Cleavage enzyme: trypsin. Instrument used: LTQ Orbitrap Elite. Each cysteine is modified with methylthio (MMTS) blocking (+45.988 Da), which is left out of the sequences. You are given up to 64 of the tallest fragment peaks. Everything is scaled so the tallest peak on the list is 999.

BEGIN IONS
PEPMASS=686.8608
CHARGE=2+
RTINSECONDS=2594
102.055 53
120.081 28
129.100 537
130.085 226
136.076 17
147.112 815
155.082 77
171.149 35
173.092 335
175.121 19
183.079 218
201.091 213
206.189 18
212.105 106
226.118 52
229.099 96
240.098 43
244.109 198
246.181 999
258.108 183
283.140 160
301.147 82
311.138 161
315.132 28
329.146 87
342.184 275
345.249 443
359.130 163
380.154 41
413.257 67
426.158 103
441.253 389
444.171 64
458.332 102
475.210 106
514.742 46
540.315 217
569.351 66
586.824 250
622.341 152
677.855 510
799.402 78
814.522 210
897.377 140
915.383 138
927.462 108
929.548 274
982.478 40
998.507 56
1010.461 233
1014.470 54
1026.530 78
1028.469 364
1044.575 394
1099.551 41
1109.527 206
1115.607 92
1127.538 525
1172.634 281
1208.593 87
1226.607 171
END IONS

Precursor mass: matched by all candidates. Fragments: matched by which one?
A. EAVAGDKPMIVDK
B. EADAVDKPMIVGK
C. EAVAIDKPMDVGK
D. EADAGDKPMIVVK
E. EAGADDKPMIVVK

E, namely EAGADDKPMIVVK.

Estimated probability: 0.99
Peaks accounted for: 102.055 -> a1, 130.085 -> y1-NH3, 147.112 -> y1, 173.092 -> a2, 229.099 -> internal PM, 240.098 -> b3-H2O, 246.181 -> y2, 258.108 -> b3, 311.138 -> b4-H2O, 315.132 -> internal AGAD, 329.146 -> b4, 342.184 -> internal PMI, 345.249 -> y3, 426.158 -> b5-H2O, 441.253 -> internal PMIV, 444.171 -> b5, 458.332 -> y4, 514.742 -> b10²⁺, 586.824 -> y11²⁺, 622.341 -> y12²⁺, 677.855 -> parent-H2O²⁺, 814.522 -> y7, 897.377 -> b9-H2O, 915.383 -> b9, 929.548 -> y8, 1010.461 -> b10-H2O, 1028.469 -> b10, 1044.575 -> y9, 1099.551 -> a11, 1109.527 -> b11-H2O, 1115.607 -> y10, 1127.538 -> b11, 1172.634 -> y11, 1208.593 -> b12-H2O, 1226.607 -> b12